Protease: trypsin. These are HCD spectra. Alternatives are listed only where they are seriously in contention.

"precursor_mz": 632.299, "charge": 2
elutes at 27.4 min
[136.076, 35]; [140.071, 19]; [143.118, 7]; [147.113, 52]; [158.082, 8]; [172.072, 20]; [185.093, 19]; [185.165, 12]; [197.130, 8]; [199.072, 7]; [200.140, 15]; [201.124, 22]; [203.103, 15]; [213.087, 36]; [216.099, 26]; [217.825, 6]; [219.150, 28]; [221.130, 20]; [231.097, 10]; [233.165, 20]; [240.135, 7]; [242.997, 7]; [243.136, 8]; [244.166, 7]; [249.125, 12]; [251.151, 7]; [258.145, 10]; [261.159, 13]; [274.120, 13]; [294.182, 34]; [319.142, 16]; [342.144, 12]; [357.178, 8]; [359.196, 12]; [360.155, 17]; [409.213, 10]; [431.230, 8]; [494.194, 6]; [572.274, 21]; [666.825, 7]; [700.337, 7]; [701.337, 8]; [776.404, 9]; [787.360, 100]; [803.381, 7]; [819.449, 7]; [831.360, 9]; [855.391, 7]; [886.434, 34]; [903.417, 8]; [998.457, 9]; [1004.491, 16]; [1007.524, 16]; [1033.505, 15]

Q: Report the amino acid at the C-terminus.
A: Lysine, i.e. K.

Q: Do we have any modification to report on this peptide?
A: No modification to report.

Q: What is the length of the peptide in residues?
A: Its length is 10 residues.

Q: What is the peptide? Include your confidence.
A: ETFVSQYDFK [firm, 99%]

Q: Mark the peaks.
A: 147.113 is y1 +K, 294.182 is y2 +F, 409.213 is y3 +D, 572.274 is y4 +Y, 700.337 is y5 +Q, 787.360 is y6 +S, 886.434 is y7 +V, 1033.505 is y8 +F, 231.097 is b2 +ET, 855.391 is b7, 213.087 is b2-H2O, 360.155 is b3-H2O, 203.103 is a2, 216.099 is internal SQ, 221.130 is internal TF-CO, 249.125 is internal TF, 494.194 is internal SQYD, 136.076 is imm. Y

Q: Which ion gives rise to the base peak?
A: What appears at m/z 787.360 is y6, namely the last 6 residues (SQYDFK), charge 1+.

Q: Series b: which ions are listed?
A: b2 and b7.